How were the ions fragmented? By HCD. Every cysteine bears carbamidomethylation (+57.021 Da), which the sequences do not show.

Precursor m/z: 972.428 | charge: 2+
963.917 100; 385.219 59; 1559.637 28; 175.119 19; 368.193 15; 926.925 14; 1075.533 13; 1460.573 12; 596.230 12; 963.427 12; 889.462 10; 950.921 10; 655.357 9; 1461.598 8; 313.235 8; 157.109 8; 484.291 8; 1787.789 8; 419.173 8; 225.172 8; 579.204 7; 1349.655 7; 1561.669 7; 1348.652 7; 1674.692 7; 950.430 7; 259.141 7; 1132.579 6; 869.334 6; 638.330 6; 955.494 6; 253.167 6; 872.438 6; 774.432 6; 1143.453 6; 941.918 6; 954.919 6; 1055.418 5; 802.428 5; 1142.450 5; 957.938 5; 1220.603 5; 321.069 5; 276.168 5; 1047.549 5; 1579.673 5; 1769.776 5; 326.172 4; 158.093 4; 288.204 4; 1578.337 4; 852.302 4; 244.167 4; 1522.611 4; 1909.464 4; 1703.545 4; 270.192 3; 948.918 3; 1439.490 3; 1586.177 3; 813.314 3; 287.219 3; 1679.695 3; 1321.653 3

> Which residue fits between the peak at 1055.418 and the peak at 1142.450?
With a residue mass of 87.032, serine (S) matches the gap of 87.032.

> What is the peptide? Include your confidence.
RLDVGNFSWGSECCTR
Confidence in the match: 99%

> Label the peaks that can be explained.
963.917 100 p-NH3(2+); 385.219 59 b3; 1559.637 28 y13; 175.119 19 y1; 368.193 15 b3-NH3; 926.925 14 none; 1075.533 13 b9; 1460.573 12 y12; 596.230 12 y4; 963.427 12 p-H2O(2+); 889.462 10 b8; 950.921 10 none; 655.357 9 b6; 1461.598 8 none; 313.235 8 none; 157.109 8 y1-H2O; 484.291 8 b4; 1787.789 8 y15; 419.173 8 y3-NH3; 225.172 8 none; 579.204 7 y4-NH3; 1349.655 7 b12+i; 1561.669 7 none; 1348.652 7 b12; 1674.692 7 y14; 950.430 7 none; 259.141 7 y2-NH3; 1132.579 6 b10; 869.334 6 y7; 638.330 6 b6-NH3; 955.494 6 none; 253.167 6 b2-NH3; 872.438 6 b8-NH3; 774.432 6 a7; 1143.453 6 y9+i; 941.918 6 none; 954.919 6 none; 1055.418 5 y8; 802.428 5 b7; 1142.450 5 y9; 957.938 5 none; 1220.603 5 none; 321.069 5 internal CC; 276.168 5 y2; 1047.549 5 a9; 1579.673 5 none; 1769.776 5 b15; 326.172 4 none; 158.093 4 y1-NH3; 288.204 4 none; 1578.337 4 none; 852.302 4 y7-NH3; 244.167 4 none; 1522.611 4 none; 1909.464 4 none; 1703.545 4 none; 270.192 3 b2; 948.918 3 none; 1439.490 3 none; 1586.177 3 none; 813.314 3 none; 287.219 3 none; 1679.695 3 none; 1321.653 3 none

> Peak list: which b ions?
b2, b3, b4, b6, b7, b8, b9, b10, b12 and b15.

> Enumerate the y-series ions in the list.
y1, y2, y4, y7, y8, y9, y12, y13, y14 and y15.

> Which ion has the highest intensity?
m/z 963.917 is assigned as p-NH3(2+), that is, the whole peptide after loss of ammonia.

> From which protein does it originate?
Small ribosomal subunit protein eS8 (RPS8, P62241), residues 59 to 74.